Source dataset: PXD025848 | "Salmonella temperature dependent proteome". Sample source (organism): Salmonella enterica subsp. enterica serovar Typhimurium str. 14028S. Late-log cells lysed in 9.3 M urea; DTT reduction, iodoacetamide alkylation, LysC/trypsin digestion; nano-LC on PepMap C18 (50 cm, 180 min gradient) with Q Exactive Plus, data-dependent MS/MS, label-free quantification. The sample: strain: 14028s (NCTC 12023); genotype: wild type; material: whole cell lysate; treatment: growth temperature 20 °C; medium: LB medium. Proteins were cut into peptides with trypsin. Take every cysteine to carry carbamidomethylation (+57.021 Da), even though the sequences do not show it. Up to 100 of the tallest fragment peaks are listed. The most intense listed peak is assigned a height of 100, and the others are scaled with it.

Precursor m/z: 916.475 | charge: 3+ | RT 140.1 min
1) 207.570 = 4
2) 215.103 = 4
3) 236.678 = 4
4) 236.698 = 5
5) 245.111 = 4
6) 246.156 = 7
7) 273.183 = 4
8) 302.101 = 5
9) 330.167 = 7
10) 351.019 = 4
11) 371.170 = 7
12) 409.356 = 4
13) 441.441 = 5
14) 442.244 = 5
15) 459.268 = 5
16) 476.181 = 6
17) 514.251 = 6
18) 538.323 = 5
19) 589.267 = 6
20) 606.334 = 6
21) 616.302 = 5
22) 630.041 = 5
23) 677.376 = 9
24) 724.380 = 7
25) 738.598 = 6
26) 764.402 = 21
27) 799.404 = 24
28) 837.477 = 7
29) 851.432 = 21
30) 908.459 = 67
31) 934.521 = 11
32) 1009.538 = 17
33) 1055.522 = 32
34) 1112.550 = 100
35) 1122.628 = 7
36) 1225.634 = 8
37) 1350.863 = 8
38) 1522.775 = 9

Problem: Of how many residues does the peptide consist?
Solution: It contains 26 residues.

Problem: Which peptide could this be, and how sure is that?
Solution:
  ITDVCPLPLLVDADIGFGSSAFNVAR (0.99)

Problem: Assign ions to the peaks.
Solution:
y2	246.156
y4	459.268
y5	606.334
y6	677.376
y7	764.402
y8	851.432
y9	908.459
y10	1055.522
y11	1112.550
y12	1225.634
b3	330.167
b5	589.267
b7	799.404
b9	1009.538
b10	1122.628
b14	1522.775
y4-NH3	442.244
internal-DV	215.103
internal-DAD	302.101
internal-TDVC	476.181
internal-PLLVD	538.323